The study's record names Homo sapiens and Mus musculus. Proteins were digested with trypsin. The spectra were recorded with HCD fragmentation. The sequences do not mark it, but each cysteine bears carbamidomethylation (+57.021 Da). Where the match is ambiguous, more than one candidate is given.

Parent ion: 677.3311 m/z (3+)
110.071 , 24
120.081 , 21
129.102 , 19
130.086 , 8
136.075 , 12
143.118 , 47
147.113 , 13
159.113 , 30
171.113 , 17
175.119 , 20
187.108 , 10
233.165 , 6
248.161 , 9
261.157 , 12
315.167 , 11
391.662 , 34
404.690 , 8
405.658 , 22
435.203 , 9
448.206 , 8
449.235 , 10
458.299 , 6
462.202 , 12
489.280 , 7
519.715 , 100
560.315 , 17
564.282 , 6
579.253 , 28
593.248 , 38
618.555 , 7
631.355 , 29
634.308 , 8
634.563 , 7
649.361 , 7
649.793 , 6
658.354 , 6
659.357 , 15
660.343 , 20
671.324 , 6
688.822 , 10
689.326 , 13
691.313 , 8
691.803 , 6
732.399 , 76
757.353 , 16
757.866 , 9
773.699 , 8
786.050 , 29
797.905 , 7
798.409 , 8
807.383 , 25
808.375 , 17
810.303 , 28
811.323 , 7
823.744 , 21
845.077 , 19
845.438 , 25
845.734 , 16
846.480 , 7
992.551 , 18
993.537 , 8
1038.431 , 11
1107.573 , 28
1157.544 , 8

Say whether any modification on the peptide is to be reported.
No reportable modification.

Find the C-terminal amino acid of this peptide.
Arginine (R)

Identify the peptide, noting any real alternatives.
DDDRNGHIDFITAASNLR (0.90)

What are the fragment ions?
b9 2+ = 519.715, y7 = 732.399, b10 2+ = 593.248, y6 = 631.355, y10 = 1107.573, b7 = 810.303, Imm-H = 110.071, b7 2+ = 405.658, Imm-F = 120.081, y1 = 175.119, y9 = 992.551, y5 = 560.315, b8 2+ = 462.202, int SNL = 315.167, b9 = 1038.431, b12-H2O 2+ = 691.313, y4 = 489.280, b12-NH3 2+ = 691.803, b11 2+ = 649.793, precursor-H2O 3+ = 671.324